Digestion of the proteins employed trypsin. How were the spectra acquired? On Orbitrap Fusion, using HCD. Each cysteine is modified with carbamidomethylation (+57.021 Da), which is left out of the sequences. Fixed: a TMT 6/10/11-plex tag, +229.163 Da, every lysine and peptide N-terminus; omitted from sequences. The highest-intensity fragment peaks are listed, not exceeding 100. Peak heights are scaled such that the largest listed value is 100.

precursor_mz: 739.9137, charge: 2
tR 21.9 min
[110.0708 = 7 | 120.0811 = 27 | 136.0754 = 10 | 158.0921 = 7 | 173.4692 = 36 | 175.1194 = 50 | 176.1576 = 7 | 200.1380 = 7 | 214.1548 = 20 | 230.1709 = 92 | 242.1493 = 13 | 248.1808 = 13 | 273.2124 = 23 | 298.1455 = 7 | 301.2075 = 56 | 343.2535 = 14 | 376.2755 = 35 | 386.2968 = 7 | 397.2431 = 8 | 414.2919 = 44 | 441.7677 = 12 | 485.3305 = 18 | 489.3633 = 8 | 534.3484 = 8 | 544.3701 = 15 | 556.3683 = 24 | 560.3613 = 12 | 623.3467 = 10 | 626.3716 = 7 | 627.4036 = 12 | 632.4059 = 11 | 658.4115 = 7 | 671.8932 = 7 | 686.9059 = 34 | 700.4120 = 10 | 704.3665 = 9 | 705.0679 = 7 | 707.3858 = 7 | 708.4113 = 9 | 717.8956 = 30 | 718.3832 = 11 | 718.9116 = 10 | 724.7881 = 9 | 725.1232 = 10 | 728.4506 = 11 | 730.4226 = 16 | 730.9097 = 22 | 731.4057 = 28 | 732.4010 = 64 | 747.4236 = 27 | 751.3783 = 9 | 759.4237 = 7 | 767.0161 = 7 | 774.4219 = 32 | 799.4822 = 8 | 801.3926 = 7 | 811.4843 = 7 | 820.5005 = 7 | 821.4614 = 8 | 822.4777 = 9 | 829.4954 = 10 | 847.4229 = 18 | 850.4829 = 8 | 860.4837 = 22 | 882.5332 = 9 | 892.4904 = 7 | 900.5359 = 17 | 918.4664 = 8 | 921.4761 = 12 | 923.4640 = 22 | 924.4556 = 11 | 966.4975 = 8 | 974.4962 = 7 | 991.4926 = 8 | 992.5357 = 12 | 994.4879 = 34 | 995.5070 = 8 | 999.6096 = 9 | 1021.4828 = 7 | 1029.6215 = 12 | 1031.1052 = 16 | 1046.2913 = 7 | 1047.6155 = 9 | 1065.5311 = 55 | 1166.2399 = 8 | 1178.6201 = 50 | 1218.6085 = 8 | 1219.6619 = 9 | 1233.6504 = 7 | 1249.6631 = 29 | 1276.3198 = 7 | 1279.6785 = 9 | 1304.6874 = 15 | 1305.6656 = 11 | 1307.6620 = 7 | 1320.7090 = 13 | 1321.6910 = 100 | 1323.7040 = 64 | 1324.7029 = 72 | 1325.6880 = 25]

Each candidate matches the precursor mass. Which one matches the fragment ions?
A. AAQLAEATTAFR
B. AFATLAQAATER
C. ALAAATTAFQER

ALAAATTAFQER, labeled C.

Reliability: confident, 99%
Peak annotations:
y1: 175.12
y6: 751.38
y8: 923.46
y9: 994.49
y10: 1065.53
y11: 1178.62
b1: 301.21
b2: 414.29
b3: 485.33
b4: 556.37
b5: 627.40
b6: 728.45
b7: 829.50
b8: 900.54
b9: 1047.62
b11: 1304.69
y1-17: 158.09
b7-18: 811.48
b8-18: 882.53
a1: 273.21
a2: 386.30
parent-18^2+: 730.91
parent-17^2+: 731.41
imm. F: 120.08
whole tag: 230.17